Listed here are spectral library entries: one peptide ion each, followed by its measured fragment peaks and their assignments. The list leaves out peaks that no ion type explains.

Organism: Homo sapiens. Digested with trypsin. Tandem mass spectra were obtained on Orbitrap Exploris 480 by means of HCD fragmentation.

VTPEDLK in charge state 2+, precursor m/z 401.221
129.102 860 y1-18
130.086 969 y1-17
147.113 999 y1
173.129 786 a2
201.124 439 b2
260.197 511 y2
301.164 324 y5(2+)
342.130 658 int. PED
375.224 159 y3
427.219 131 b4
455.213 197 int. PEDL
504.268 124 y4
583.309 62 y5-18
601.320 919 y5
702.366 82 y6
Confidence: near certain